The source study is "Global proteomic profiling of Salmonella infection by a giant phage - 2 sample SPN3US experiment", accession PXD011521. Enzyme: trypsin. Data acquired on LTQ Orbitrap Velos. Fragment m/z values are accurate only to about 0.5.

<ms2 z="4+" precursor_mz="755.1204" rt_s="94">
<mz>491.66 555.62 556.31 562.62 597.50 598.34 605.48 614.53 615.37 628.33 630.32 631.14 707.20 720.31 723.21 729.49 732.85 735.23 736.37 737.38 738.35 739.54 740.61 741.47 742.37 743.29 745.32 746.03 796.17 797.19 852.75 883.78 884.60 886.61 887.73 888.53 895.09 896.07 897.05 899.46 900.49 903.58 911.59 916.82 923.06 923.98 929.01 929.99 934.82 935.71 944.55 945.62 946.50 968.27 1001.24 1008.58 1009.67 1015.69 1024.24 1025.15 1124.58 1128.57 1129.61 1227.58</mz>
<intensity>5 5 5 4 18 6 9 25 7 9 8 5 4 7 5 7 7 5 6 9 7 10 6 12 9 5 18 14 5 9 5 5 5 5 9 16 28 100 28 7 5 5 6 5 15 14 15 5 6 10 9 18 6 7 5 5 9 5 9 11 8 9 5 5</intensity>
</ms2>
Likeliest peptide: TLAQDVLGTTQVPYGDEVFDFGKP(ox)FEK [0.30]
Observed mass: 3016.452 Da
Peak identities:
ion	m/z
y15(2+)	896.07
b17(2+)	895.09
y16(2+)	945.62
b7	741.47
b6	628.33
b11	1128.57
y12(2+)	737.38
b18(2+)	944.55
y17(2+)	1009.67
b9	899.46
b11 isotope	1129.61
b9 isotope	900.49
b12	1227.58